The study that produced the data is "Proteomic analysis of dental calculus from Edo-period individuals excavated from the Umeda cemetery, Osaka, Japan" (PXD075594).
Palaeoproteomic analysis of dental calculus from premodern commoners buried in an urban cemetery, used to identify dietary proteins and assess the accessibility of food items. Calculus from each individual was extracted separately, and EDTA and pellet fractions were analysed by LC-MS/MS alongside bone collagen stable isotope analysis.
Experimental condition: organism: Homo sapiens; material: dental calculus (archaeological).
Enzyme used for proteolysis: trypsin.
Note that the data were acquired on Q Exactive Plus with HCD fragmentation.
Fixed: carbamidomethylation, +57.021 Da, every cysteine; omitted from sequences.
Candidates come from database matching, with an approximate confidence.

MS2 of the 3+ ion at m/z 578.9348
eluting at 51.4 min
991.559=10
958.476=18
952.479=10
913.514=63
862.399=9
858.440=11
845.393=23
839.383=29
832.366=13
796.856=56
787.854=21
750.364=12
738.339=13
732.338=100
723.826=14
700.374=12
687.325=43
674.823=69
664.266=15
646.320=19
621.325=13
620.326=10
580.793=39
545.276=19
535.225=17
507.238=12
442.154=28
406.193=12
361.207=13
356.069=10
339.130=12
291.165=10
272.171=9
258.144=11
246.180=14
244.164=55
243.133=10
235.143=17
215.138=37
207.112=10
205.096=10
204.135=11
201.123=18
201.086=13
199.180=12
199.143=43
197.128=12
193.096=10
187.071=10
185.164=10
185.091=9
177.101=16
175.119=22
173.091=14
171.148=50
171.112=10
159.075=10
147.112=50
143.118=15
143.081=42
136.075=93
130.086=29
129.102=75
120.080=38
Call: AAEN[+0.9840]GMAARVVEACER (99%)
Molecular formula: C68H115N23O26S2
Error: +0.0 ppm
Explained intensity: 31%
Backbone bonds with an ion: 11 of 15
Observed mass: 1733.783 Da
Order not shown by the fragments: A8-R9, A13-E15
Peak assignments:
- 143.081: b2
- 175.119: y1
- 535.225: y4
- 545.276: y9^2
- 580.793: y10^2
- 646.320: y11^2
- 664.266: y5
- 674.823: y12^2
- 723.826: y13-17^2
- 732.338: y13^2
- 787.854: y14-18^2
- 796.856: y14^2
- 832.366: y15^2
- 845.393: y7-17
- 862.399: y7